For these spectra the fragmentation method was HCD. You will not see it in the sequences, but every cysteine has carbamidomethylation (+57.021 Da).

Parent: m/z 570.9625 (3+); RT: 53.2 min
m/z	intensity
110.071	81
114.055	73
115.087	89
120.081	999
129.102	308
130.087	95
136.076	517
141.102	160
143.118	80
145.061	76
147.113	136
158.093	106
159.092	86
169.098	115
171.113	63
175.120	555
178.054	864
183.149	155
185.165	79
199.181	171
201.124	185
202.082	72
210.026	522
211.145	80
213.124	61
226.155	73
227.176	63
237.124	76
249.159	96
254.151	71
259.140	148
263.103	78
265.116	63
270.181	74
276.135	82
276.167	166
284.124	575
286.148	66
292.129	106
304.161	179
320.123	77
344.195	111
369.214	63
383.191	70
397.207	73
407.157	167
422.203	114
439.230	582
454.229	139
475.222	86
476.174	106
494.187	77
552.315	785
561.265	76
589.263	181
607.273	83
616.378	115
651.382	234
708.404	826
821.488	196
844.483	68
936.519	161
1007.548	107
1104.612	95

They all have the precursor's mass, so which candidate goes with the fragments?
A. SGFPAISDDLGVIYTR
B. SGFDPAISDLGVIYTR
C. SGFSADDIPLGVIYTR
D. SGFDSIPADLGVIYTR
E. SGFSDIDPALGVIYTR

D - SGFDSIPADLGVIYTR. Ion types: b and y; matched: 10 for A, 11 for B, 9 for C, 15 for D and 12 for E.

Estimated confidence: 99%
Fragment matches:
mz,ion
120.081,Imm-F
136.076,Imm-Y
141.102,int. PA-CO
143.118,int. LG-CO
145.061,b2+
158.093,y1-NH3+
169.098,int. PA
171.113,int. LG
175.120,y1+
183.149,int. IP-CO
201.124,int. SI
211.145,int. IP
237.124,int. YT-CO
259.140,y2-NH3+
263.103,int. FD
265.116,int. YT
270.181,int. LGV
276.167,y2+
284.124,int. PAD
292.129,b3+
320.123,int. GFD
369.214,int. SIPA
397.207,int. IPAD
407.157,b4+
422.203,y3-NH3+
439.230,y3+
454.229,int. PADLG
476.174,b5-H2O+
494.187,b5+
552.315,y4+
589.263,b6-H2O+
607.273,b6+
651.382,y5+
708.404,y6+
821.488,y7+
936.519,y8+
1007.548,y9+
1104.612,y10+